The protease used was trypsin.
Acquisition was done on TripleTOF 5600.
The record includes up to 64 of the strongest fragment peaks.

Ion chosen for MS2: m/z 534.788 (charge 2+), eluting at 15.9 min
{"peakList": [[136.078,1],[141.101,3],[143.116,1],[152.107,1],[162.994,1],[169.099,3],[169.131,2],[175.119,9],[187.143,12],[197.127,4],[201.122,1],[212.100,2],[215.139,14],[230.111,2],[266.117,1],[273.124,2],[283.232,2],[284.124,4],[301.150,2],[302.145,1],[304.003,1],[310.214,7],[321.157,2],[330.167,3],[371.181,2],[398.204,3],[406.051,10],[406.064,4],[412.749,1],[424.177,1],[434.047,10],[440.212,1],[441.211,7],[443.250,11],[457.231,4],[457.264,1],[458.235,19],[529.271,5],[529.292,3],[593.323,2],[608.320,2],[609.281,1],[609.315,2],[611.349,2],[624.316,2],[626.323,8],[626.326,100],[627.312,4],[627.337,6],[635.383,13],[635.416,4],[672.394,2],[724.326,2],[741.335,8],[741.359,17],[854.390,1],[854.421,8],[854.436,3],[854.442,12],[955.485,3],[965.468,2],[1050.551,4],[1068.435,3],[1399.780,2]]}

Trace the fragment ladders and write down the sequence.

With a charge of 2+, the precursor at m/z 534.788 amounts to 1067.561 Da as a neutral molecule.

The y series is read from the C-terminus and starts from water plus a proton (19.018):
y1 175.119: +156.101 = R
y 458.235: +283.116 = maybe P + W; order not shown
y 529.271: +71.036 = A
y 626.326: +97.055 = P
y 741.359: +115.033 = D
y 854.436: +113.077 = L/I
y 955.485: +101.049 = T
Subtract the last y ion from the whole peptide (MH+): 113.08 = L/I

The b ions, taken from the N-terminus, build up from a proton (1.007):
b2 215.139: +214.132 = maybe L/I + T; order not shown
b4 443.250: +228.111 = maybe D + L/I, or E + V, or M + P; order not shown

Reading, N- to C-terminus: LTLDPA{283.116}R (unresolved stretches are given as masses). Mass does not tell L from I, so L stands for either.

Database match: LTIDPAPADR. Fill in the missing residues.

283.116 = PAD (calculated 283.117)
The peptide's calculated mass is 1067.561 Da.

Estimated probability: 99%
Labelled peaks:
* 141.101 = internal PA-CO
* 169.099 = internal PA
* 175.119 = y1
* 187.143 = a2
* 197.127 = b2-H2O
* 215.139 = b2
* 284.124 = internal DPA
* 310.214 = b3-H2O
* 330.167 = internal TID
* 371.181 = y7++
* 441.211 = y4-NH3
* 443.250 = b4
* 458.235 = y4
* 529.271 = y5
* 608.320 = y6-H2O
* 626.326 = y6
* 627.337 = y6 iso1
* 724.326 = y7-NH3
* 741.359 = y7
* 854.436 = y8
* 955.485 = y9